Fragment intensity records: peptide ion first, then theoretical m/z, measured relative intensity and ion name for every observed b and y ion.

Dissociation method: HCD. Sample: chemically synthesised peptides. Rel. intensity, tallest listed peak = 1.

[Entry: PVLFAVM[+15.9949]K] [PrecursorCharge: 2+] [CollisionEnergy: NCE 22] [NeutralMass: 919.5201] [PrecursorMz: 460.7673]
M/Z | Relative | Annotation
147.113 | 0.05 | y1
197.128 | 0.71 | b2
294.148 | 0.05 | y2
310.213 | 0.20 | b3
362.707 | 0.01 | y6²⁺
393.217 | 0.04 | y3
412.241 | 0.01 | y7²⁺
457.281 | 0.04 | b4
464.254 | 0.11 | y4
528.318 | 0.04 | b5
611.322 | 0.32 | y5
627.386 | 0.04 | b6
724.406 | 1.00 | y6
774.422 | 0.03 | b7
823.475 | 0.16 | y7

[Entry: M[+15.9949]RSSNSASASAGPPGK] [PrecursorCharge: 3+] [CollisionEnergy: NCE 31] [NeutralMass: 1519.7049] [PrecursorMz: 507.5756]
M/Z | Relative | Annotation
147.113 | 0.13 | y1
301.187 | 0.12 | y3
340.145 | 0.23 | b6²⁺
398.240 | 0.57 | y4
419.180 | 0.18 | b8²⁺
455.261 | 0.74 | y5
526.298 | 0.58 | y6
592.251 | 0.21 | b5
613.330 | 0.76 | y7
679.283 | 0.56 | b6
684.367 | 0.37 | y8
750.320 | 0.38 | b7
771.400 | 1.00 | y9
837.352 | 0.21 | b8

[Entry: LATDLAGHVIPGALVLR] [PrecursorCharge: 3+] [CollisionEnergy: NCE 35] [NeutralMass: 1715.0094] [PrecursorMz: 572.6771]
M/Z | Relative | Annotation
175.119 | 0.09 | y1
185.128 | 0.30 | b2
286.176 | 0.03 | b3
288.203 | 0.04 | y2
363.237 | 0.29 | y7²⁺
387.271 | 0.05 | y3
390.206 | 0.04 | b8²⁺
401.203 | 0.05 | b4
439.740 | 0.02 | b9²⁺
496.282 | 0.02 | b10²⁺
500.355 | 0.04 | y4
537.843 | 0.07 | y10²⁺
544.809 | 0.01 | b11²⁺
566.353 | 0.04 | y11²⁺
571.393 | 0.03 | y5
573.319 | 0.28 | b12²⁺
601.872 | 0.06 | y12²⁺
628.414 | 0.16 | y6
642.346 | 0.02 | b7
658.414 | 0.07 | y13²⁺
715.928 | 0.08 | y14²⁺
725.467 | 1.00 | y7
766.451 | 0.33 | y15²⁺
779.405 | 0.10 | b8
801.970 | 0.17 | y16²⁺
838.551 | 0.25 | y8
878.473 | 0.14 | b9
937.619 | 0.14 | y9
991.557 | 0.05 | b10
1131.700 | 0.04 | y11
1202.737 | 0.02 | y12

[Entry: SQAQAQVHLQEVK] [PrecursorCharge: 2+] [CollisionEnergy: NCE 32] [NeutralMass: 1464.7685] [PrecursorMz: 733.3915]
M/Z | Relative | Annotation
147.113 | 0.18 | y1
216.098 | 1.00 | b2
246.181 | 0.23 | y2
287.135 | 0.41 | b3
375.224 | 0.08 | y3
377.216 | 0.02 | y6²⁺
415.194 | 0.13 | b4
486.231 | 0.15 | b5
490.780 | 0.01 | y8²⁺
503.282 | 0.21 | y4
526.298 | 0.05 | y9²⁺
590.328 | 0.06 | y10²⁺
610.805 | 0.03 | b11²⁺
614.289 | 0.06 | b6
616.366 | 0.25 | y5
625.846 | 0.26 | y11²⁺
660.339 | 0.03 | b12²⁺
689.875 | 0.02 | y12²⁺
713.358 | 0.06 | b7
753.425 | 0.48 | y6
850.417 | 0.10 | b8
852.494 | 0.28 | y7
963.501 | 0.15 | b9
980.552 | 0.27 | y8
1051.589 | 0.52 | y9
1091.559 | 0.06 | b10
1179.648 | 0.16 | y10
1220.602 | 0.14 | b11
1250.685 | 0.39 | y11
1319.670 | 0.06 | b12

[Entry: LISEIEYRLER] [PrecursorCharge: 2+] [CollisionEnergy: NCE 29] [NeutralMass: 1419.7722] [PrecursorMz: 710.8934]
M/Z | Relative | Annotation
175.119 | 1.00 | y1
227.175 | 0.44 | b2
304.162 | 0.09 | y2
314.207 | 0.11 | b3
368.709 | 0.45 | y5²⁺
417.246 | 0.17 | y3
433.230 | 0.02 | y6²⁺
443.250 | 0.21 | b4
489.772 | 0.59 | y7²⁺
554.293 | 0.19 | y8²⁺
556.334 | 0.12 | b5
573.347 | 0.06 | y4
597.809 | 0.62 | y9²⁺
654.351 | 0.31 | y10²⁺
685.377 | 0.07 | b6
736.410 | 0.30 | y5
848.440 | 0.40 | b7
865.453 | 0.12 | y6
978.537 | 0.07 | y7
1004.541 | 0.12 | b8
1107.579 | 0.03 | y8
1194.611 | 0.30 | y9
1246.668 | 0.72 | b10

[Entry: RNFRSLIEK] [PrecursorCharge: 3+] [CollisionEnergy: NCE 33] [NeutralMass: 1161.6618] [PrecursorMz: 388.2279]
M/Z | Relative | Annotation
147.113 | 0.32 | y1
271.151 | 0.08 | b2
276.155 | 0.06 | y2
287.664 | 0.35 | b4²⁺
331.180 | 0.72 | b5²⁺
387.722 | 1.00 | b6²⁺
389.239 | 0.04 | y3
418.220 | 0.07 | b3
444.264 | 0.40 | b7²⁺
446.766 | 0.01 | y7²⁺
502.324 | 0.01 | y4
503.788 | 0.01 | y8²⁺
508.785 | 0.32 | b8²⁺
574.321 | 0.01 | b4
589.356 | 0.02 | y5
661.353 | 0.01 | b5
774.437 | 0.05 | b6
887.521 | 0.01 | b7

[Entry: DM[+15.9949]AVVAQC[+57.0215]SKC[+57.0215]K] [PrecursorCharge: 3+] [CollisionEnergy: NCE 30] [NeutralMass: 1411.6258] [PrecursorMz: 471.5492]
M/Z | Relative | Annotation
147.113 | 0.60 | y1
263.070 | 0.45 | b2
334.107 | 0.19 | b3
441.202 | 0.68 | y7²⁺
490.736 | 0.56 | y8²⁺
540.270 | 0.43 | y9²⁺
575.789 | 1.00 | y10²⁺
682.301 | 0.25 | y5
881.397 | 0.37 | y7

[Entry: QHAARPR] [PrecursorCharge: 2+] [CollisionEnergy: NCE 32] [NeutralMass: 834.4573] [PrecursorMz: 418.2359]
M/Z | Relative | Annotation
175.119 | 1.00 | y1
266.125 | 0.10 | b2
272.172 | 0.43 | y2
331.180 | 0.29 | b6²⁺
354.207 | 0.70 | y6²⁺
499.310 | 0.13 | y4
570.347 | 0.63 | y5
661.353 | 0.29 | b6

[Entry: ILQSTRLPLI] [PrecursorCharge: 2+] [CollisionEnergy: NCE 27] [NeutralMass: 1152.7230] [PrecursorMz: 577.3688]
M/Z | Relative | Annotation
132.102 | 0.10 | y1
227.175 | 0.42 | b2
245.186 | 0.02 | y2
342.239 | 0.26 | y3
350.211 | 0.04 | b6²⁺
355.234 | 0.15 | b3
400.255 | 0.01 | y7²⁺
406.753 | 0.08 | b7²⁺
442.266 | 0.02 | b4
455.279 | 0.53 | b8²⁺
464.285 | 0.19 | y8²⁺
511.821 | 0.11 | b9²⁺
520.827 | 0.11 | y9²⁺
543.314 | 0.01 | b5
611.424 | 0.06 | y5
699.415 | 0.12 | b6
712.472 | 0.14 | y6
799.504 | 0.75 | y7
812.499 | 0.32 | b7
909.552 | 0.10 | b8
927.562 | 1.00 | y8
1022.636 | 0.12 | b9
1040.646 | 0.11 | y9

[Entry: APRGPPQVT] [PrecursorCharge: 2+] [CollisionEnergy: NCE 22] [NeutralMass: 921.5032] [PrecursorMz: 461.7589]
M/Z | Relative | Annotation
120.066 | 0.08 | y1
219.134 | 0.34 | y2
240.140 | 0.01 | b5²⁺
288.666 | 0.03 | b6²⁺
325.198 | 0.01 | b3
352.696 | 0.79 | b7²⁺
382.220 | 0.03 | b4
402.230 | 1.00 | b8²⁺
426.240 | 0.03 | y8²⁺
444.245 | 0.03 | y4
479.272 | 0.02 | b5
541.298 | 0.01 | y5
576.325 | 0.02 | b6
598.320 | 0.01 | y6
704.384 | 0.79 | b7
754.421 | 0.01 | y7
803.452 | 0.06 | b8